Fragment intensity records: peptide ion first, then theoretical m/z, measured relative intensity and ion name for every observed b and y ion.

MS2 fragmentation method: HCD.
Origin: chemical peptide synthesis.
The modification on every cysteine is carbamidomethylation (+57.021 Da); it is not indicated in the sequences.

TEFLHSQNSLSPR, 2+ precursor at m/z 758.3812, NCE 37
175.119 800 [y1]
231.098 8798 [b2]
272.172 1600 [y2]
359.204 1100 [y3]
378.166 3401 [b3]
472.288 400 [y4]
491.250 200 [b4]
513.260 2800 [y9++]
559.320 900 [y5]
569.802 200 [y10++]
628.309 500 [b5]
643.336 400 [y11++]
673.363 1700 [y6]
715.341 300 [b6]
801.421 2600 [y7]
888.453 9999 [y8]
1025.512 6000 [y9]
1044.474 100 [b9]
1138.596 1300 [y10]
1285.665 600 [y11]

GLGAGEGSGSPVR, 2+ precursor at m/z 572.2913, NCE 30
171.113 1899 [b2]
175.119 600 [y1]
228.134 4299 [b3]
299.171 1200 [b4]
356.193 400 [b5]
371.240 1500 [y3]
423.209 500 [y9++]
458.272 600 [y4]
458.728 400 [y10++]
485.235 400 [b6]
487.239 1100 [y11++]
515.294 2600 [y5]
543.781 400 [y12++]
602.326 2099 [y6]
659.347 9901 [y7]
788.390 2600 [y8]
845.411 9999 [y9]
916.448 1400 [y10]
973.470 5200 [y11]

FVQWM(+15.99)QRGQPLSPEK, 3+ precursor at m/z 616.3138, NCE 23
147.113 400 [y1]
247.144 3000 [b2]
335.692 500 [y6++]
373.208 500 [y3]
375.203 1700 [b3]
460.240 300 [y4]
496.742 200 [b7++]
506.283 400 [y9++]
561.282 200 [b4]
570.312 1000 [y10++]
573.324 100 [y5]
589.282 1000 [b9++]
643.830 1800 [y11++]
670.377 1700 [y6]
708.317 100 [b5]
736.869 6000 [y12++]
737.867 800 [b12++]
800.899 9999 [y13++]
850.433 800 [y14++]
850.914 500 [b14++]
855.457 200 [y8]
1177.557 100 [b9]